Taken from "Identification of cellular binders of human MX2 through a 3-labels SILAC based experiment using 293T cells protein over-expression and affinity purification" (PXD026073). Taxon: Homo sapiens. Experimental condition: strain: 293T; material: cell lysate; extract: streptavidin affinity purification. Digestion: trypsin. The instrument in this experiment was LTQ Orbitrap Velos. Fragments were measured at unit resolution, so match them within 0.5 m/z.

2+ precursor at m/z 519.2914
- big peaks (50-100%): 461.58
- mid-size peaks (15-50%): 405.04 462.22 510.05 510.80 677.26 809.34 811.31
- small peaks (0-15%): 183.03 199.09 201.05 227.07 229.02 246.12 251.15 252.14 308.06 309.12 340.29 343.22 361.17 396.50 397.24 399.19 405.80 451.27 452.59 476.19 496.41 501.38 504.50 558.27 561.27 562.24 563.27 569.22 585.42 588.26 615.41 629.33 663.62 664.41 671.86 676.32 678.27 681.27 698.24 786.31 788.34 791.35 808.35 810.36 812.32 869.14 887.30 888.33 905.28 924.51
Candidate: DLK[Label:2H(4)]DYFTK[Label:2H(4)]
Est. probability: 99%
PTMs: a SILAC label on K3 and a SILAC label on K8
Elemental formula: C48H64[2H]8N10O15
Precursor error: +0.2 ppm
Intensity explained: 53%
Cleavages seen: 7 of 7
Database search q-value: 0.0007
Species: Homo sapiens
Precursor neutral mass: 1036.568 Da
Order not fixed by the main ion series: none
Ion assignments:
  461.58 y7 2+
  510.05 precursor-H2O 2+
  405.04 y6 2+
  677.26 y5
  809.34 y6
  562.24 y4
  810.36 y6 13C
  678.27 y5 13C
  476.19 b4
  201.05 a2
  563.27 y4 13C
  887.30 b7
  786.31 b6
  252.14 y2
  361.17 b3
  229.02 b2
  399.19 y3
  888.33 b7 13C